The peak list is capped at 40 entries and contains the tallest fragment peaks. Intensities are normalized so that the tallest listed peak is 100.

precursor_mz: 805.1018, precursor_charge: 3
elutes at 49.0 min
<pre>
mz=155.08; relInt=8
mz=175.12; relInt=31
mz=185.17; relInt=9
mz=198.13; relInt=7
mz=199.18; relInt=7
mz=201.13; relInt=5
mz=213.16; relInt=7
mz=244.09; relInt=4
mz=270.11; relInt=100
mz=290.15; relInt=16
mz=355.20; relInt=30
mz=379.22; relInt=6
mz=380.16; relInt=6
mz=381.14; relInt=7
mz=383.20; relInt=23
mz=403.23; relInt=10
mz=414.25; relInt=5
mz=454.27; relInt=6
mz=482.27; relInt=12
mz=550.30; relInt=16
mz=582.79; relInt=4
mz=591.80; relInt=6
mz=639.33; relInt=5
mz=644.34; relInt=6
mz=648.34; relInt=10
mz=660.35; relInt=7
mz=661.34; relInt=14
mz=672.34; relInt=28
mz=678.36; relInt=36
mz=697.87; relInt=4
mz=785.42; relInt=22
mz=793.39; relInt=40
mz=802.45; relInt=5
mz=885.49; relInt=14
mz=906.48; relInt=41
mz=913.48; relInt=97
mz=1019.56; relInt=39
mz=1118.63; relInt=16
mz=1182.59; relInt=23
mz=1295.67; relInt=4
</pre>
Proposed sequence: GSLREEIQPGDIVIIDQFIDR
Assignment confidence: 0.99
Also possible: none in contention
Calculated mass: 2412.2649 Da; Error: +7.7 ppm; Backbone bonds with an ion: 14 of 20; From protein: S-methyl-5'-thioadenosine phosphorylase (MTAP, Q13126); Residues whose order the peaks leave open: G1-R4, P9-D11
Assignments:
* 155.08 = internal-PG
* 175.12 = y1
* 185.17 = internal-IV-CO
* 201.13 = internal-SL
* 213.16 = internal-IV
* 244.09 = internal-DQ
* 270.11 = internal-PGD
* 290.15 = y2
* 383.20 = internal-PGDI
* 403.23 = y3
* 414.25 = b4
* 482.27 = internal-PGDIV
* 550.30 = y4
* 582.79 = b11-H2O(2+)
* 591.80 = b11(2+)
* 639.33 = b12-H2O(2+)
* 644.34 = a6
* 648.34 = b12(2+)
* 660.35 = y5-H2O
* 661.34 = y5-NH3
* 672.34 = b6
* 678.36 = y5
* 697.87 = b13(2+)
* 785.42 = b7
* 793.39 = y6
* 802.45 = b15-NH3(2+)
* 885.49 = a8
* 906.48 = y7
* 913.48 = b8
* 1019.56 = y8
* 1118.63 = y9
* 1182.59 = b11
* 1295.67 = b12

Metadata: The specimen is from Homo sapiens. Which fragmentation method? HCD.